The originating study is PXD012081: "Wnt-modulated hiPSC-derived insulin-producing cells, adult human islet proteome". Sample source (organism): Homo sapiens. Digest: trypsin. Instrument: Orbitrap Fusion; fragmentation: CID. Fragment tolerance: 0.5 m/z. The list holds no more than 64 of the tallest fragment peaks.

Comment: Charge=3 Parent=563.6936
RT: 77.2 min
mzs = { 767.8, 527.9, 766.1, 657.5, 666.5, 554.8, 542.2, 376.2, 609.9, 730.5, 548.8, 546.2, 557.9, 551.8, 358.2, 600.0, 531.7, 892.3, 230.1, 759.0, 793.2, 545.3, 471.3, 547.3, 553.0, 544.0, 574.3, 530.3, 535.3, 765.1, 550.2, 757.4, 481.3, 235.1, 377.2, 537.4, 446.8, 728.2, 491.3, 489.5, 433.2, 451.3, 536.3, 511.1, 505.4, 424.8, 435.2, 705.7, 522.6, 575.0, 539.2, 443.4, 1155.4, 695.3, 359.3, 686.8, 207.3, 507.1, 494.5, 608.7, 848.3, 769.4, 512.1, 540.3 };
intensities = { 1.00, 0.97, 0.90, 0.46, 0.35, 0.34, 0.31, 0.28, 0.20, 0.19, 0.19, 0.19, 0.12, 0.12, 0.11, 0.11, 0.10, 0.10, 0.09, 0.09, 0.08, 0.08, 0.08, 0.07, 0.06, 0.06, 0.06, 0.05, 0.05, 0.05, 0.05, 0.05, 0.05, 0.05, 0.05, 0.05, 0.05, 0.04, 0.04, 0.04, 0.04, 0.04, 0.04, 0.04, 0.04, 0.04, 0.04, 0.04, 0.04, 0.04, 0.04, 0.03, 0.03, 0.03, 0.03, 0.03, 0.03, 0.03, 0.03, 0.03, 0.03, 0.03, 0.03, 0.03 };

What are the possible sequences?
  [TMT6plex]-QIAWIK[TMT6plex]DK[TMT6plex] 0.99

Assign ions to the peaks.
b(7) 2+ (657.5), y(7) 2+ (666.5), b(3) (542.2), y(1) (376.2), y(6) 2+ (609.9), precursor-H2O 3+ (557.9), b(1) (358.2), b(6) 2+ (600.0), b(2) (471.3), y(5) 2+ (574.3), y(4) 2+ (481.3), y(1) 13C (377.2), y(2) (491.3)

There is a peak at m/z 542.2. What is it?
The peak at m/z 542.2 belongs to b(3), i.e. the first 3 residues (QIA), charge 1+.